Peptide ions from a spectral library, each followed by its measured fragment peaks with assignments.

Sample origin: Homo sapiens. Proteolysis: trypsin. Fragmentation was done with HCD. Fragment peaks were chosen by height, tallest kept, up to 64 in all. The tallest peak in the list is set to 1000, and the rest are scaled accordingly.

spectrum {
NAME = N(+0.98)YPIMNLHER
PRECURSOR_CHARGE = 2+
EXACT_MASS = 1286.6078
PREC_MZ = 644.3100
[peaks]
(505.268, 1000) y(8)++,
(932.488, 918),
(799.391, 780) y(6)+,
(1009.527, 667) y(8)+,
(251.104, 484) a(2)+,
(136.076, 417) immonium Y,
(183.150, 361) int(PI-CO),
(912.474, 339) y(7)+,
(668.350, 300) y(5)+,
(175.120, 292) y(1)+,
(141.103, 257),
(211.145, 228) int(PI),
(110.072, 212) immonium H,
(811.430, 201),
(130.066, 172),
(250.119, 171),
(129.103, 170),
(704.396, 166),
(376.151, 163) b(3)+,
(521.772, 156),
(974.475, 154),
(466.747, 146),
(159.092, 136),
(441.221, 130) y(3)+,
(556.272, 128),
(127.088, 128),
(835.436, 121),
(850.954, 121),
(229.119, 114),
(554.311, 113) y(4)+,
(357.177, 72),
(617.337, 71),
(279.098, 71) b(2)+,
(843.454, 68),
(120.082, 67),
(818.380, 67),
(361.220, 66),
(786.376, 65),
(304.161, 62) y(2)+,
(187.145, 59),
(474.304, 59),
(586.796, 58) y(9)++,
(489.221, 56),
(530.302, 55),
(801.387, 52),
(258.162, 52),
(400.199, 51) y(6)++,
(605.807, 51),
(728.831, 50),
(893.458, 50),
(1060.540, 49),
(547.275, 49),
(773.414, 49),
(603.349, 47),
(810.374, 47),
(812.411, 46),
(233.094, 46),
(846.443, 46),
(782.362, 45) y(6)-NH3+,
(147.113, 44),
(737.350, 43),
(818.867, 40),
(754.400, 39),
(203.121, 38)
}
Confidence: confident, 99%

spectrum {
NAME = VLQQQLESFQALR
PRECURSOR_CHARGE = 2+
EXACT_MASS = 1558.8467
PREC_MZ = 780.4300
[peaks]
(687.924, 1000),
(850.436, 981) y(7)+,
(1091.581, 833) y(9)+,
(665.344, 832) y(11)-H2O++,
(963.519, 798) y(8)+,
(721.396, 677) y(6)+,
(464.955, 667),
(1219.632, 484) y(10)+,
(697.918, 446),
(341.218, 435) b(3)+,
(257.122, 229) int(QQ),
(368.155, 228),
(359.238, 203) y(3)+,
(185.164, 197) a(2)+,
(288.201, 184) y(2)+,
(678.924, 175),
(213.158, 175) b(2)+,
(1506.373, 153),
(1073.872, 140),
(1202.639, 137),
(175.119, 126) y(1)+,
(457.854, 125),
(654.737, 119),
(242.149, 117) int(LQ),
(669.908, 117),
(294.950, 117),
(397.850, 116),
(469.275, 115) b(4)+,
(656.824, 114),
(346.708, 112),
(511.367, 110),
(325.425, 99),
(136.075, 88),
(193.562, 84),
(211.572, 82),
(214.728, 82),
(180.167, 75),
(133.085, 65),
(115.300, 59),
(123.463, 58)
}
Confidence: confident, 99%

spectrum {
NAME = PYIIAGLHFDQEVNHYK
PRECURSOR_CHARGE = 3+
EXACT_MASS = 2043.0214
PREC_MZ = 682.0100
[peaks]
(233.129, 1000) a(2)+,
(261.124, 851) b(2)+,
(892.462, 613) y(15)++,
(110.072, 575) immonium H,
(835.922, 565) y(14)++,
(136.076, 517) immonium Y,
(779.377, 484) y(13)++,
(974.496, 432) y(16)++ M+1,
(120.082, 302) immonium F,
(374.208, 300) b(3)+,
(129.103, 295) y(1)-H2O+,
(658.805, 278) y(10)++,
(127.087, 238),
(1179.553, 215) y(9)+,
(973.998, 204) y(16)++,
(1316.594, 196) y(10)+,
(1032.477, 192) y(8)+,
(310.178, 179) y(2)+,
(743.857, 165) y(12)++,
(843.481, 153),
(199.181, 145) int(II-CO),
(175.090, 138),
(770.871, 136) y(13)-NH3++,
(884.450, 135) y(15)-NH3++ M+1,
(917.459, 134) y(7)+,
(827.436, 132),
(730.392, 126),
(147.114, 115) y(1)+,
(771.382, 108) y(6)-H2O+,
(175.119, 103),
(768.437, 98),
(660.348, 98) y(5)+,
(277.156, 95) int(YI),
(561.282, 95) y(4)+,
(827.786, 95),
(215.140, 93),
(801.084, 93),
(1112.526, 92),
(827.919, 91),
(754.755, 90),
(447.240, 90) y(3)+,
(880.953, 88),
(187.145, 87),
(355.237, 82) int(IIAG),
(613.352, 82),
(883.952, 77) y(15)-NH3++,
(249.160, 75) int(YI-CO),
(288.084, 75),
(965.464, 72),
(816.467, 50),
(556.277, 50),
(812.420, 50),
(227.176, 49) int(II),
(922.489, 49),
(242.150, 49) int(IAG),
(717.728, 49),
(965.000, 48) y(16)-H2O++,
(671.336, 47),
(159.093, 46),
(336.119, 46),
(754.395, 45),
(676.343, 45) prec-NH3+++,
(792.680, 44),
(811.417, 44)
}
Confidence: fairly confident, 90%